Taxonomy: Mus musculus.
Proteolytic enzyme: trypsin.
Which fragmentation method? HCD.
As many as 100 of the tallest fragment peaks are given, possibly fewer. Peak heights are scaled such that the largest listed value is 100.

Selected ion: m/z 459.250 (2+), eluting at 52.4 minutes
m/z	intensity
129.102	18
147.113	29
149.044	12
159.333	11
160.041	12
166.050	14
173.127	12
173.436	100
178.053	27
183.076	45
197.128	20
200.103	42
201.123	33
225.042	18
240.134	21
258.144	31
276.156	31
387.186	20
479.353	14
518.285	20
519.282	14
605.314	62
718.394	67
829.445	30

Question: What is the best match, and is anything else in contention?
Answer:
  AQLSLEEK, probability 0.99

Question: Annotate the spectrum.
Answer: 147.113 is y1 | 276.156 is y2 | 518.285 is y4 | 605.314 is y5 | 718.394 is y6 | 200.103 is b2 | 129.102 is y1-H2O | 258.144 is y2-H2O | 387.186 is y3-H2O | 183.076 is b2-NH3 | 173.127 is internal LS-CO | 201.123 is internal LS

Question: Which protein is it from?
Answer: Coiled-coil domain-containing protein 18 (Ccdc18, Q640L5), residues 975 to 982.

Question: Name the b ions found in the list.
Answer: b2.